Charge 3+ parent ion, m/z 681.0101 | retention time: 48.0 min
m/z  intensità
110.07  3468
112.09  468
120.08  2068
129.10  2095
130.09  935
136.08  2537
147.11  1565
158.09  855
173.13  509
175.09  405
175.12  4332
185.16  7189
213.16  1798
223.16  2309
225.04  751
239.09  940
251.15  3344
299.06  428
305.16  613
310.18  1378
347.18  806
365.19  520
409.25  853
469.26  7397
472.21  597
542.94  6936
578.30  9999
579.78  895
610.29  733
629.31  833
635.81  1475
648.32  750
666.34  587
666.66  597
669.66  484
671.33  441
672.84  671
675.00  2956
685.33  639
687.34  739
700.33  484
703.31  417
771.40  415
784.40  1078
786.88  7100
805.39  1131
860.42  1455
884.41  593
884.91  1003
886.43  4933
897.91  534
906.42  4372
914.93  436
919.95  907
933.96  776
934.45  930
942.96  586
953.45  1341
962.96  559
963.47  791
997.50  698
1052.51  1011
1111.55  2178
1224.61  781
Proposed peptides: {"VISDAREN[Deamidated]SQRVTDFFR": "99%"}
Monoisotopic mass: 2040.0025 Da; Precursor error: +2.9 ppm; Explained intensity: 59%; Observed mass: 2040.008 Da
Interpreted peaks: 112.09 = imm. R-17, 120.08 = imm. F, 158.09 = y_1-17, 175.12 = y_1, 185.16 = a_2, 213.16 = b_2, 305.16 = y_2-17, 469.26 = y_3, 472.21 = internal DARE, 578.30 = y_9^2, 610.29 = y_15^3, 629.31 = b_11^2, 635.81 = y_10^2, 675.00 = precursor-18^3, 685.33 = y_5, 700.33 = y_11^2, 771.40 = b_7, 784.40 = y_6, 786.88 = b_14^2, 805.39 = y_13-17^2, 860.42 = b_15^2, 886.43 = b_8, 906.42 = y_15-17^2, 914.93 = y_15^2, 933.96 = b_16^2, 962.96 = y_16-17^2, 963.47 = y_16-17^2 13C

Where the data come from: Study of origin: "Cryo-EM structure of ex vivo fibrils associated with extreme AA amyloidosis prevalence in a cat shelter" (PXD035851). Organism: Felis catus. Sample conditions: strain: domestic short hair; material: kidney; health: AA amyloidosis with renal failure; setting: animal shelter. Enzyme used for proteolysis: trypsin. Fragmentation: HCD; instrument: Q Exactive.